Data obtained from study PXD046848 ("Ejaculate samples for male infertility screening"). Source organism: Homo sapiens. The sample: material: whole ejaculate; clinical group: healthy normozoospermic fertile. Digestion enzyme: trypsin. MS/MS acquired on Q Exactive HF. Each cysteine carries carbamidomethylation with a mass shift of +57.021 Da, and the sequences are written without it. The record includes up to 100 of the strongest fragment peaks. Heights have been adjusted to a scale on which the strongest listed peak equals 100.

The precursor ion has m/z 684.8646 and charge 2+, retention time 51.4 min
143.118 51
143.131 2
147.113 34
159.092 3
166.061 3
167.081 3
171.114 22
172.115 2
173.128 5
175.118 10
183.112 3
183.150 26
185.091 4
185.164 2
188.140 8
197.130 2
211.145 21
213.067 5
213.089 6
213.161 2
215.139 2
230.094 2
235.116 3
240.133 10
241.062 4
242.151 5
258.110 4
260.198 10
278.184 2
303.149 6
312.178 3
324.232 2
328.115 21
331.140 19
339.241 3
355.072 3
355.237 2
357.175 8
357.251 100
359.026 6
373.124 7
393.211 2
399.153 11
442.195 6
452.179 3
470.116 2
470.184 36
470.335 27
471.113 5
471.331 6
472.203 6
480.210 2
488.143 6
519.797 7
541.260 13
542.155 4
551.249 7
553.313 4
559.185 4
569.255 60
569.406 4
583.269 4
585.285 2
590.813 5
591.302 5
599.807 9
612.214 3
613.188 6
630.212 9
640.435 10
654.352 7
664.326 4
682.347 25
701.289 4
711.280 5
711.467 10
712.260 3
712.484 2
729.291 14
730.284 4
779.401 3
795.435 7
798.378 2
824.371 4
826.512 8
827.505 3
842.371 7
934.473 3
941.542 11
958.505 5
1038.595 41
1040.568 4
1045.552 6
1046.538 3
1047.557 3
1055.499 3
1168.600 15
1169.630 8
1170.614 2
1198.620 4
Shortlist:
1. GICPDDAAVIPIK 99%
Modified residues: only the fixed ones; Calculated monoisotopic mass: 1367.7119 Da; Error: +2.0 ppm; Explained intensity: 64%; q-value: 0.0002; Species: Homo sapiens; Cleavage: one end was not made by the enzyme; Order not fixed by the main ion series: G1-I2
Peak annotations:
- 357.251: y3
- 569.255: internal-PDDAAV
- 143.118: a2
- 1038.595: y10
- 147.113: y1
- 470.335: y4
- 183.150: internal-IP-CO
- 171.114: b2
- 328.115: internal-PDD
- 211.145: internal-IP
- 331.140: b3
- 729.291: b7
- 399.153: internal-PDDA
- 941.542: y9
- 260.198: y2
- 640.435: y6
- 711.467: y7
- 599.807: y11(2+)
- 826.512: y8
- 357.175: internal-DAAV
- 519.797: y10(2+)
- 213.089: internal-PD
- 303.149: a3
- 488.143: internal-CPDD
- 711.280: b7-H2O
- 591.302: y11-NH3(2+)
- 242.151: internal-AAV
- 590.813: y11-H2O(2+)
- 569.406: y5
- 1198.620: y11
- 258.110: internal-DAA
- 185.091: internal-PD-CO
- 339.241: y3-H2O
- 324.232: internal-IPI
- 185.164: internal-VI-CO
- 355.237: internal-AAVI
- 213.161: internal-VI
- 172.115: b2 M+1